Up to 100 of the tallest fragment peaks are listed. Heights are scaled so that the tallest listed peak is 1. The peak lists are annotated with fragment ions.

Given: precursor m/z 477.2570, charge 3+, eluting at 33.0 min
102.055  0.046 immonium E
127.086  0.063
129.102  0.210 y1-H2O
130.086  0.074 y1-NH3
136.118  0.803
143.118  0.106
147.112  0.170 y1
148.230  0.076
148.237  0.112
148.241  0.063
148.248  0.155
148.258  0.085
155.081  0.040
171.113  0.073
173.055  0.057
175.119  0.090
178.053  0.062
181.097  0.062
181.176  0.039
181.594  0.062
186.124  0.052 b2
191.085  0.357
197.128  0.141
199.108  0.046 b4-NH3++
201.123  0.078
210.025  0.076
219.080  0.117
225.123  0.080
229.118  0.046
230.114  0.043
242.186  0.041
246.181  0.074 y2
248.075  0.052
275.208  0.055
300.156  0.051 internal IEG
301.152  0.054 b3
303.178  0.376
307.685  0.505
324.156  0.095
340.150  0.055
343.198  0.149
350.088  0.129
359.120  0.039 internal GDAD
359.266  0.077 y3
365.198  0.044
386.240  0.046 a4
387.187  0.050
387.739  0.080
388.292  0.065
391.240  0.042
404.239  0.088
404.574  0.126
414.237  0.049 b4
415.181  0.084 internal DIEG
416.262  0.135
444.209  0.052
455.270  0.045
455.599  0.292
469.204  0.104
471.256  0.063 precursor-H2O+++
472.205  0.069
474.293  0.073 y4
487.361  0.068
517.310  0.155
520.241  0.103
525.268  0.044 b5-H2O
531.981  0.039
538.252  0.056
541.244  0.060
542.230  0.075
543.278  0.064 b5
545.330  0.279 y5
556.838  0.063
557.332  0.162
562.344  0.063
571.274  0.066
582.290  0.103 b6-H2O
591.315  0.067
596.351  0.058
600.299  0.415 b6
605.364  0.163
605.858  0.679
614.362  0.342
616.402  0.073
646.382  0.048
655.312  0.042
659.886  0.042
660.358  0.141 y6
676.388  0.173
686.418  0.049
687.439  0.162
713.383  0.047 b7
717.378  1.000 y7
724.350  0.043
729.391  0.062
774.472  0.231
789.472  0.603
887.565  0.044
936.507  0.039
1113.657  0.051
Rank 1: GKDIEGIGDADLVK
Certainty: very strong
Runners-up: none
Molecular formula: C61H104N16O23
Theoretical neutral mass: 1428.7460 Da
Share of listed intensity explained: 26%
Bond coverage: 12 of 13
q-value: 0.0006
Stretches of unproven order: G1-K2

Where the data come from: The peptides result from digestion with trypsin. Spectra from Orbitrap Eclipse.